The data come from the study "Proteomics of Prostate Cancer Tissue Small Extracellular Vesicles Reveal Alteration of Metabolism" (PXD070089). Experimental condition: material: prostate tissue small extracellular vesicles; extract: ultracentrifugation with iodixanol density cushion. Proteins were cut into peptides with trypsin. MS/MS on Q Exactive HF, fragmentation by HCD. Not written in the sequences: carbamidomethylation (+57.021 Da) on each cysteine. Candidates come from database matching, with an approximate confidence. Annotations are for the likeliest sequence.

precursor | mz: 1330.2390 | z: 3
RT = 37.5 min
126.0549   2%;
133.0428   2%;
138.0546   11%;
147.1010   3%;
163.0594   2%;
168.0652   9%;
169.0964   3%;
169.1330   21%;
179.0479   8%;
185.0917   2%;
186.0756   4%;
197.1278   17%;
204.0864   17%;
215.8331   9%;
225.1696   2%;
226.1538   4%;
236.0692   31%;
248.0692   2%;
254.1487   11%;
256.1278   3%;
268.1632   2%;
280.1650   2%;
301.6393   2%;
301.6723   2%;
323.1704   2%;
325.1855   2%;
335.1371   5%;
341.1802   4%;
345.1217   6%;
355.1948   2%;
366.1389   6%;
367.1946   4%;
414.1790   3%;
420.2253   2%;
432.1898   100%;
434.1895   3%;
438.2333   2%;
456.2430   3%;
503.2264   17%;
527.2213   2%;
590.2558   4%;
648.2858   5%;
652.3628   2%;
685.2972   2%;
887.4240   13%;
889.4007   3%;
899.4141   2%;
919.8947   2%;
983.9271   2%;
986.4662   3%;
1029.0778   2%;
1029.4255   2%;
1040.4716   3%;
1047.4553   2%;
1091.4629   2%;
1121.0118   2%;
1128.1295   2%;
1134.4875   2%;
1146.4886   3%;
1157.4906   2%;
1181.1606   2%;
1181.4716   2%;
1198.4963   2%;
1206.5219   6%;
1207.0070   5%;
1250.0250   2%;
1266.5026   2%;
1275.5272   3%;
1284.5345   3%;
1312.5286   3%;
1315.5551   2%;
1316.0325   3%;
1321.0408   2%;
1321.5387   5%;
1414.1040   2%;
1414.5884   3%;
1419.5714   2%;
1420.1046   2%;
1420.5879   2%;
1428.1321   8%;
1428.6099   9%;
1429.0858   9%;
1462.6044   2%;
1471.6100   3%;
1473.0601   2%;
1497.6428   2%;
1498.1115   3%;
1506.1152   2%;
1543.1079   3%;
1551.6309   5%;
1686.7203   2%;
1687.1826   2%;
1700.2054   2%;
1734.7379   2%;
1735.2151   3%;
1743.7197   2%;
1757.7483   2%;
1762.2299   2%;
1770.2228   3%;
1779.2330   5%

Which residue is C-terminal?
Cysteine (C).

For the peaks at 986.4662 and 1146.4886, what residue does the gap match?
Difference 160.0224, in line with cysteine (C) with carbamidomethylation (residue mass 160.0306).

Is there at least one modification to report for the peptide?
None to report.

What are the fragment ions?
179.0479 y(1) +C; 236.0692 y(2) +G; 335.1371 y(3) +V; 432.1898 y(4) +P; 503.2264 y(5) +A; 590.2558 y(6) +S; 887.4240 y(9) +PSL; 1047.4553 y(10) +C; 1134.4875 y(11) +S; 226.1538 b(2) +KP; 341.1802 b(3) +D; 648.2858 b(5) +FC; 986.4662 b(8) +PLQ; 1146.4886 b(9) +C; 919.8947 b(15)^2+; 983.9271 b(16)^2+ +Q; 1040.4716 b(17)^2+ +L; 1206.5219 b(20)^2+ +CGD; 1250.0250 b(21)^2+ +S; 1471.6100 b(25)^2+; 1551.6309 b(26)^2+ +C; 1700.2054 b(29)^2+ +PSL; 1743.7197 b(30)^2+ +S; 1779.2330 b(31)^2+ +A; 414.1790 y(4)-H2O; 1029.4255 y(10)-H2O; 323.1704 b(3)-H2O; 1321.0408 b(22)-H2O^2+; 1321.5387 b(22)-NH3^2+; 1419.5714 b(24)-NH3^2+; 1462.6044 b(25)-H2O^2+; 1543.1079 b(26)-NH3^2+; 1734.7379 b(30)-H2O^2+; 1735.2151 b(30)-NH3^2+; 1770.2228 b(31)-H2O^2+; 169.0964 int PA; 169.1330 int PV-CO; 185.0917 int PS; 197.1278 int PV; 248.0692 int SC; 254.1487 int PVG; 256.1278 int SAP; 268.1632 int APV; 325.1855 int APVG; 345.1217 int SCP; 355.1948 int SAPV; 456.2430 int PSLSA; 133.0428 imm C(cam)

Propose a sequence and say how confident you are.
KPDFCPLQCPAHSHYQLCGDSCPVSCPSLSAPVGC (95%)

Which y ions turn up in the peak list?
y1, y2, y3, y4, y5, y6, y9, y10 and y11.

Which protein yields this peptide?
Mucin-2 (Fcgbp, E9Q9C6), residues 1909 to 1943 (other genes whose proteins hold it: 1).

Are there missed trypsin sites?
Zero missed sites.